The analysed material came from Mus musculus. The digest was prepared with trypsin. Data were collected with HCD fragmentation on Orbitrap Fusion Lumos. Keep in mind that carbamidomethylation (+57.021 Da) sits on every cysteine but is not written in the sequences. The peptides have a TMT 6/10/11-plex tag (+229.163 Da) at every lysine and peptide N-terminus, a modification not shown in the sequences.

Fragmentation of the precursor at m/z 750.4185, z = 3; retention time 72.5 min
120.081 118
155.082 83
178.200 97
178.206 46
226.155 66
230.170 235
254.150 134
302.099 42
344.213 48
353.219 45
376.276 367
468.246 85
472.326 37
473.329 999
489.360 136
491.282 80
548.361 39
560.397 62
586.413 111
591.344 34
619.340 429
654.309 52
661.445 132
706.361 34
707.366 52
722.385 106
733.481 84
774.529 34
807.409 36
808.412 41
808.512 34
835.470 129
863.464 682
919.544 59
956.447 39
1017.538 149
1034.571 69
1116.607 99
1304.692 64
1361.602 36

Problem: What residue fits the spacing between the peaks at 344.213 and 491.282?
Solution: The step is 147.069; phenylalanine (F) has residue mass 147.068 and matches it.

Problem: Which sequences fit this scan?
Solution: NFQMIPGVVDGEFLPK
How sure: high

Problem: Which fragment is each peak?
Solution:
120.08: F immonium
155.08: internal PG
230.17: tag ion
254.15: internal PGV
302.10: internal DGE
344.21: b1
353.22: internal PGVV
376.28: y1
468.25: internal PGVVD
473.33: y2
491.28: b2
586.41: y3
591.34: a3
619.34: b3
733.48: y4
835.47: a5
863.46: b5
919.54: y6
1017.54: b7
1034.57: y7
1116.61: b8
Probably mixed in: VDFDTM[Oxidation]STTDLLTALK/3 at m/z 749.07, with y2 489.36, y3 560.40, y4 661.45, b4 706.36, y5 774.53, b5 807.41